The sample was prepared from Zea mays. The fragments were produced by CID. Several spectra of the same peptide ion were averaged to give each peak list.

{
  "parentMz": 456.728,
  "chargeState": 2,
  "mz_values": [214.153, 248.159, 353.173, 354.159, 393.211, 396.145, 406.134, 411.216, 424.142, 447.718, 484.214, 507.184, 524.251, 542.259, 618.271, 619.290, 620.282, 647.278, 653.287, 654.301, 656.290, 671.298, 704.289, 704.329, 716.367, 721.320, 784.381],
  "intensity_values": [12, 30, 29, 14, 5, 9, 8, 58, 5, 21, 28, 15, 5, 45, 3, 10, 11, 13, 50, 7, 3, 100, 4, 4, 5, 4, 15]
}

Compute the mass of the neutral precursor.
Computed: 911.441 Da. Method: (m/z − 1.00728) × 2.

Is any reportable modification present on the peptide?
No.

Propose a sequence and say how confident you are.
QIEMYTK
Confidence in the match: 99%

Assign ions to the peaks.
214.153 a2; 248.159 y2; 353.173 b3-H2O; 354.159 b3-NH3; 393.211 y3-H2O; 406.134 int EMY-H2O; 411.216 y3; 424.142 int EMY; 447.718 parent-H2O^2; 484.214 b4-H2O; 524.251 y4-H2O; 542.259 y4; 647.278 b5-H2O; 653.287 y5-H2O; 654.301 y5-H2O+i; 671.298 y5; 784.381 y6

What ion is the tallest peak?
The peak at m/z 671.298 is the ion y5, which here means the last 5 residues (EMYTK), charge 1+.

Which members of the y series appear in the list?
y2, y3, y4, y5 and y6.

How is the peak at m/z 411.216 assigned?
The annotation at m/z 411.216 is y3, which stands for the last 3 residues (YTK), charge 1+.